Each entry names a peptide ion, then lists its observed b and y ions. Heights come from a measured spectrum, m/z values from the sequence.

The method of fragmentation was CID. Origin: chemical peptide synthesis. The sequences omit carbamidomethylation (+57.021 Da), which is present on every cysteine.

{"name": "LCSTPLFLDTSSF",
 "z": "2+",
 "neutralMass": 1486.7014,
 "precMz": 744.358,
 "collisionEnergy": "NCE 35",
 "ions": [[253.118, 59, "y2"], [274.122, 152, "b2"], [340.150, 91, "y3"], [361.154, 48, "b3"], [441.198, 56, "y4"], [462.202, 255, "b4"], [556.225, 424, "y5"], [559.254, 58, "b5"], [669.309, 712, "y6"], [672.339, 640, "b6"], [816.377, 394, "y7"], [819.407, 1000, "b7"], [929.461, 103, "y8"], [932.491, 479, "b8"], [1026.514, 298, "y9"], [1047.518, 117, "b9"], [1127.562, 51, "y10"], [1148.566, 131, "b10"], [1214.594, 85, "y11"], [1235.598, 52, "b11"], [1322.630, 49, "b12"], [1374.625, 12, "y12"]]}

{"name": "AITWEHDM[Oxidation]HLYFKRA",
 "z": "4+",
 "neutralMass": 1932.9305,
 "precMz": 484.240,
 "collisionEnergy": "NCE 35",
 "ions": [[185.128, 23, "b2"], [187.629, 1, "y3^2"], [228.799, 1, "y5^3"], [246.156, 1, "y2"], [261.163, 1, "y4^2"], [266.494, 1, "y6^3"], [286.176, 3, "b3"], [312.180, 2, "y7^3"], [342.695, 6, "y5^2"], [361.192, 7, "y8^3"], [374.251, 2, "y3"], [379.831, 1, "b9^3"], [399.237, 10, "y6^2"], [399.534, 10, "y9^3"], [427.196, 2, "b7^2"], [445.221, 5, "y10^3"], [471.880, 5, "b11^3"], [488.235, 2, "y11^3"], [521.319, 5, "y4"], [541.284, 11, "y8^2"], [550.261, 33, "y12^3"], [563.601, 9, "b13^3"], [569.243, 3, "b9^2"], [583.944, 1000, "y13^3"], [598.798, 7, "y9^2"], [615.635, 36, "b14^3"], [621.638, 18, "y14^3"], [625.785, 4, "b10^2"], [667.327, 1, "y10^2"], [684.383, 6, "y5"], [731.848, 7, "y11^2"], [738.357, 1, "b6"], [797.467, 1, "y6"], [824.888, 2, "y12^2"], [853.384, 1, "b7"], [934.526, 1, "y7"], [1081.561, 1, "y8"]]}

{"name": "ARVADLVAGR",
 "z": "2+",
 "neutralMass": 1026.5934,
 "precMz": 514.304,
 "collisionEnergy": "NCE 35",
 "ions": [[175.119, 236, "y1"], [228.146, 396, "b2"], [232.140, 80, "y2"], [257.143, 11, "b5^2"], [258.169, 14, "y5^2"], [303.178, 242, "y3"], [313.685, 33, "b6^2"], [327.214, 101, "b3"], [351.201, 7, "y7^2"], [363.219, 22, "b7^2"], [398.251, 288, "b4"], [402.246, 215, "y4"], [427.248, 9, "b9^2"], [626.362, 236, "b6"], [630.357, 401, "y6"], [701.394, 595, "y7"], [725.430, 590, "b7"], [796.468, 342, "b8"], [800.462, 1000, "y8"], [853.489, 332, "b9"]]}

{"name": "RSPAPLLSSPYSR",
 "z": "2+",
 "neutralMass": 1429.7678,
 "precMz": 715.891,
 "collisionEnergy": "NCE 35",
 "ions": [[244.140, 106, "b2"], [262.151, 36, "y2"], [341.193, 23, "b3"], [368.229, 50, "b7^2"], [405.211, 10, "y7^2"], [411.745, 19, "b8^2"], [412.230, 193, "b4"], [425.214, 5, "y3"], [455.261, 5, "b9^2"], [461.753, 2, "y8^2"], [509.283, 36, "b5"], [510.280, 81, "y9^2"], [522.267, 217, "y4"], [585.319, 36, "b11^2"], [594.325, 116, "y11^2"], [609.299, 136, "y5"], [622.367, 269, "b6"], [628.835, 16, "b12^2"], [637.841, 10, "y12^2"], [696.331, 240, "y6"], [735.451, 292, "b7"], [809.415, 160, "y7"], [822.483, 226, "b8"], [909.515, 575, "b9"], [922.499, 50, "y8"], [1006.568, 7, "b10"], [1019.552, 469, "y9"], [1090.589, 70, "y10"], [1169.631, 191, "b11"], [1187.642, 1000, "y11"], [1256.663, 376, "b12"], [1274.674, 682, "y12"]]}

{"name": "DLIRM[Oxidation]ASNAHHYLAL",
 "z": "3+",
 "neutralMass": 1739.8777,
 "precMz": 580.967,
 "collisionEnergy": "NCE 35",
 "ions": [[203.139, 60, "y2"], [229.118, 10, "b2"], [316.223, 7, "y3"], [323.173, 1, "b5^2"], [342.202, 5, "b3"], [377.206, 10, "y6^2"], [402.208, 14, "b7^2"], [459.229, 25, "b8^2"], [469.746, 9, "y8^2"], [479.286, 19, "y4"], [494.748, 28, "b9^2"], [498.303, 22, "b4"], [548.780, 34, "y10^2"], [563.277, 137, "b10^2"], [616.345, 9, "y5"], [622.298, 17, "y11^2"], [631.807, 197, "b11^2"], [645.339, 7, "b5"], [700.349, 27, "y12^2"], [713.338, 496, "b12^2"], [716.376, 22, "b6"], [753.404, 20, "y6"], [756.891, 55, "y13^2"], [769.880, 1000, "b13^2"], [803.408, 7, "b7"], [805.399, 955, "b14^2"], [813.433, 10, "y14^2"], [824.441, 8, "y7"], [917.451, 10, "b8"], [938.484, 10, "y8"], [988.488, 11, "b9"], [1025.516, 2, "y9"], [1125.547, 12, "b10"], [1243.589, 1, "y11"]]}

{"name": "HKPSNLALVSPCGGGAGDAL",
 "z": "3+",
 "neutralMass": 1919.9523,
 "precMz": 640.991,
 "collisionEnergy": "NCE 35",
 "ions": [[203.139, 5, "y2"], [225.627, 1, "b4^2"], [266.161, 3, "b2"], [282.648, 2, "b5^2"], [318.166, 1, "y3"], [339.190, 9, "b6^2"], [363.214, 1, "b3"], [374.709, 36, "b7^2"], [375.187, 36, "y4"], [431.251, 114, "b8^2"], [446.225, 3, "y5"], [450.246, 3, "b4"], [480.785, 1000, "b9^2"], [503.246, 10, "y6"], [524.301, 133, "b10^2"], [560.267, 8, "y7"], [564.289, 9, "b5"], [572.827, 8, "b11^2"], [617.289, 20, "y8"], [652.843, 29, "b12^2"], [677.373, 4, "b6"], [681.353, 16, "b13^2"], [709.864, 24, "b14^2"], [738.375, 21, "b15^2"], [748.410, 6, "b7"], [773.893, 57, "b16^2"], [777.320, 12, "y9"], [802.404, 10, "b17^2"], [859.918, 192, "b18^2"], [861.494, 24, "b8"], [874.372, 87, "y10"], [892.454, 2, "y19^2"], [895.436, 565, "b19^2"], [960.562, 4, "b9"], [961.404, 476, "y11"], [1047.595, 3, "b10"], [1060.473, 33, "y12"], [1144.647, 1, "b11"], [1173.557, 18, "y13"], [1244.594, 7, "y14"], [1304.678, 1, "b12"], [1357.678, 1, "y15"]]}

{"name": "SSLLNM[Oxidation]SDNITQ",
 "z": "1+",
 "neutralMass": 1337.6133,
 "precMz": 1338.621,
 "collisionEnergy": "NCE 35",
 "ions": [[401.239, 2, "b4"], [475.251, 3, "y4"], [515.282, 5, "b5"], [590.278, 2, "y5"], [662.318, 33, "b6"], [677.310, 19, "y6"], [749.350, 17, "b7"], [824.345, 52, "y7"], [864.377, 84, "b8"], [938.388, 113, "y8"], [978.420, 105, "b9"], [1051.472, 74, "y9"], [1091.504, 1000, "b10"], [1164.557, 81, "y10"], [1192.551, 388, "b11"], [1251.589, 6, "y11"]]}